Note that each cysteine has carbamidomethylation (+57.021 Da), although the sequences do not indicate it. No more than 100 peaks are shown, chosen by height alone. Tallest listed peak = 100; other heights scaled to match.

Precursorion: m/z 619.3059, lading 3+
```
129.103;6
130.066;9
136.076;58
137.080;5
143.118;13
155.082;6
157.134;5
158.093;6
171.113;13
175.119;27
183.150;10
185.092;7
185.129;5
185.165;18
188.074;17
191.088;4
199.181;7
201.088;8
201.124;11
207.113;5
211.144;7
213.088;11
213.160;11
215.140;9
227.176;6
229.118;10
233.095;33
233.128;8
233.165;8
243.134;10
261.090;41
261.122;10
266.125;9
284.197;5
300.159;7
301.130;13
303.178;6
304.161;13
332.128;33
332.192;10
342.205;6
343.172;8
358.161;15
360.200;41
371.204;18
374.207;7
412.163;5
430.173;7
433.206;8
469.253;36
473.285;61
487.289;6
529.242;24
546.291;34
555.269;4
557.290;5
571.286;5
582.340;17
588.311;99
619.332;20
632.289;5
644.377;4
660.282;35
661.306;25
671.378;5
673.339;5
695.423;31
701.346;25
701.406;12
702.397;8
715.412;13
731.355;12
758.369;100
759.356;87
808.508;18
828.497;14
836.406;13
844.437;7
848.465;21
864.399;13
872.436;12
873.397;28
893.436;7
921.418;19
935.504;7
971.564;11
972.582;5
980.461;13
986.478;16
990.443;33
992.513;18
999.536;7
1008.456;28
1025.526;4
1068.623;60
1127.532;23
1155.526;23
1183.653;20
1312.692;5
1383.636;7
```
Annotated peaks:
175.119  y_1
303.178  y_3
360.200  y_4
473.285  y_5
588.311  y_6
848.465  y_8
935.504  y_9
992.513  y_10
371.204  b_3
557.290  b_4
864.399  b_7
921.418  b_8
1008.456  b_9
1155.526  b_10
1383.636  b_12
158.093  y_1-NH3
343.172  y_4-NH3
571.286  y_6-NH3
990.443  b_9-H2O
836.406  a_7
980.461  a_9
1127.532  a_10
342.205  int IDI
136.076  imm(Y)
137.080  imm(Y) isotope
Peptide call: RVDWSGYGSFIDIGGAR, probability 99%
PTMs: none | Chemical formula: C83H122N24O25 | Error: -2.9 ppm | Cleavages seen: 11 of 16 | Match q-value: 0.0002 | Source protein: Demethylspheroidene O-methyltransferase (crtF1, A0ABY3YU44) | Location: 169-185 | Observed mass: 1854.896 Da | Residues the ladder does not order: R1-D3, S5-Y7, G15-A16

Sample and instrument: Taxonomy: Streptomyces rimosus subsp. rimosus. Experimental condition: material: cells. Digestion was done with trypsin. MS instrument: Q Exactive HF. Note that fragments of known charge are reported as if singly charged.